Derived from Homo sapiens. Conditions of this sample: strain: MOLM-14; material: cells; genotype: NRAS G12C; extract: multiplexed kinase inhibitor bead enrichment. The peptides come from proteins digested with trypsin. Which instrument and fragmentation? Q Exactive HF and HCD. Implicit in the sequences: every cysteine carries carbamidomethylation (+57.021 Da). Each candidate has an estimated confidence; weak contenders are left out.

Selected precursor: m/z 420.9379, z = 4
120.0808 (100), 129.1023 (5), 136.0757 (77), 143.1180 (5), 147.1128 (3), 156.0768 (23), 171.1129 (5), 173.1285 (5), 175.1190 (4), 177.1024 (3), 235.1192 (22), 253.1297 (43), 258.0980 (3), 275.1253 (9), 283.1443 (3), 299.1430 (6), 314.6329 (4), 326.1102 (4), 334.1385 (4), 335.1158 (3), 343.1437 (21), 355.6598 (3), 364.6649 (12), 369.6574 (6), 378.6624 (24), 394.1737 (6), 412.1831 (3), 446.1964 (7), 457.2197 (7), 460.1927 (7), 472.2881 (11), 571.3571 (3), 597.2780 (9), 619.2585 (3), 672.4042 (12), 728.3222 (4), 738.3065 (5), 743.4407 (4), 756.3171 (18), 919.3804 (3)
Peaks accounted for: 120.0808 -> Imm-F, 136.0757 -> Imm-Y, 156.0768 -> y1, 235.1192 -> y2-H2O, 253.1297 -> y2, 275.1253 -> b2, 299.1430 -> y6-H2O^2, 314.6329 -> b5^2, 334.1385 -> b6-H2O^2, 343.1437 -> b6^2, 369.6574 -> b7-H2O^2, 378.6624 -> b7^2, 394.1737 -> b3-H2O, 412.1831 -> b3, 457.2197 -> y4, 460.1927 -> b8^2, 597.2780 -> y6-H2O, 728.3222 -> a7, 738.3065 -> b7-H2O, 756.3171 -> b7, 919.3804 -> b8
ID: HHHTDGAYFGTGFPH
Est. probability: 99%
Alternative assignments: none close
Formula: C77H97N23O21; Monoisotopic mass: 1679.7229 Da; Error: -0.3 ppm; Cleavages seen: 9 of 14; Organism: Homo sapiens; Measured neutral mass: 1679.722 Da; Cleavage: one end was not made by the enzyme; Order not fixed by the main ion series: T4-D5, F9-T11, G12-F13